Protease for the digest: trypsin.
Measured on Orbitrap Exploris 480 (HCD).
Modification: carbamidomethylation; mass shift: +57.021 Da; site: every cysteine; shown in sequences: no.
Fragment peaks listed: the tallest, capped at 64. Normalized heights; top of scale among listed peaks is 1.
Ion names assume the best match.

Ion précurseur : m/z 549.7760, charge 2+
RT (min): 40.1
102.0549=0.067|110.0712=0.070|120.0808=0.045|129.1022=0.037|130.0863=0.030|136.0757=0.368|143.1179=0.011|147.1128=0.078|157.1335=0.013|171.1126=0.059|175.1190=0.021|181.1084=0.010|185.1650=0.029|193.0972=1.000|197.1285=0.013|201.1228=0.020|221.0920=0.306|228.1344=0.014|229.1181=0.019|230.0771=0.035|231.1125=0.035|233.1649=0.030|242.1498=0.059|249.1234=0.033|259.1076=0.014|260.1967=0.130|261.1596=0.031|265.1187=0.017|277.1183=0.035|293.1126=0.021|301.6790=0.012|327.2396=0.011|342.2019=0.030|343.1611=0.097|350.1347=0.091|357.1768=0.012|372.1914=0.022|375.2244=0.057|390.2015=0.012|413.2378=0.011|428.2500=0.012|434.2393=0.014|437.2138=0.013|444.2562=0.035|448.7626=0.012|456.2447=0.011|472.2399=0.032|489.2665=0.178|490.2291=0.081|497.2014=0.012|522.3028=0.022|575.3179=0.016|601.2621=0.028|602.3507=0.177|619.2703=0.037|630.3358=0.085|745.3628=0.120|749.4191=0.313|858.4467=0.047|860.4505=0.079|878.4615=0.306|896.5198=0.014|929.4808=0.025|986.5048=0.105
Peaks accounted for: 193.0972 (a2), 136.0757 (imm. Y), 749.4191 (y6), 221.0920 (b2), 878.4615 (y7), 489.2665 (y4), 602.3507 (y5), 260.1967 (y2), 343.1611 (int. IND), 350.1347 (b3), 490.2291 (int. FIND), 860.4505 (y7-18), 147.1128 (y1), 102.0549 (imm. E), 375.2244 (y3), 120.0808 (imm. F), 129.1022 (y1-18), 277.1183 (int. EF), 230.0771 (int. ND), 249.1234 (int. EF-28), 472.2399 (y4-17), 261.1596 (int. FI), 130.0863 (y1-17), 233.1649 (int. FI-28), 372.1914 (int. EFI-18), 293.1126 (int. YE), 201.1228 (int. DI-28), 229.1181 (int. DI), 265.1187 (int. YE-28), 259.1076 (int. EF-18), 228.1344 (int. IN), 390.2015 (int. EFI), 497.2014 (b4), 301.6790 (y5^2), 456.2447 (int. INDI)
Putative peptide: GYEFINDIK
Posterior probability: 0.99
Mods: none | Calculated mass: 1097.5393 Da | Error: -1.7 ppm | Share of listed intensity explained: 80% | Bonds covered: 7 of 8 | Precursor neutral mass: 1097.537 Da | Residues whose order the peaks leave open: G1-Y2
Likely interfering peptide: IGALDWTPAR [z=2] - 171.1126 (b2), 175.1190 (y1), 242.1498 (b3), 444.2562 (y4), 630.3358 (y5), 745.3628 (y6), 858.4467 (y7), 929.4808 (y8), 986.5048 (y9)